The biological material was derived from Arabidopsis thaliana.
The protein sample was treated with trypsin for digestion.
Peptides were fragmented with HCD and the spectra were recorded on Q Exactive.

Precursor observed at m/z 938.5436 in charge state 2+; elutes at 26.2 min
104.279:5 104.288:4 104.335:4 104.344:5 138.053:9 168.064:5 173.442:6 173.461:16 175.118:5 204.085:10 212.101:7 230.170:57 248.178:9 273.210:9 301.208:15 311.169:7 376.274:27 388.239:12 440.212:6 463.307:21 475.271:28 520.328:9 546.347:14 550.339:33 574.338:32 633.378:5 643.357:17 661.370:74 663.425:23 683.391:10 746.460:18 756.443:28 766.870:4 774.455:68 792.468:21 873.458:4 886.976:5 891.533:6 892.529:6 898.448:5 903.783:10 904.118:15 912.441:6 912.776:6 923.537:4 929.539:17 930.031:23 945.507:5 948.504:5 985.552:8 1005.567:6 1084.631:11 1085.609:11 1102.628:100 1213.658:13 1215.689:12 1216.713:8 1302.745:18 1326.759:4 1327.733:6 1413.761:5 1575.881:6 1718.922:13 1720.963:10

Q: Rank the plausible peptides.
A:
#1 [TMT6plex]-ASSVSLPNVEISSK[TMT6plex] [almost certain, 99%]

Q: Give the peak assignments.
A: y8 = 1102.628, b5 = 661.370, b6 = 774.455, cleaved tag = 230.170, y3 = 550.339, b4 = 574.338, b3 = 475.271, b6-H2O = 756.443, y1 = 376.274, precursor-NH3++ = 930.031, y4 = 663.425, y2 = 463.307, y5 = 792.468, y10 = 1302.745, a6 = 746.460, precursor-H2O++ = 929.539, b5-H2O = 643.357, b1 = 301.208, a4 = 546.347, b10 = 1213.658, b2 = 388.239, y8-NH3 = 1085.609, a1 = 273.210, b8 = 985.552, int PNV = 311.169, int PN = 212.101, y13 = 1575.881, y6 iso1 = 892.529, int PNVE = 440.212, y6 = 891.533, y7 = 1005.567, b12 = 1413.761, a5 = 633.378, b11 = 1326.759

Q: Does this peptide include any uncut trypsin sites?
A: No.

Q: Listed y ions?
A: y1, y2, y3, y4, y5, y6, y7, y8, y10 and y13.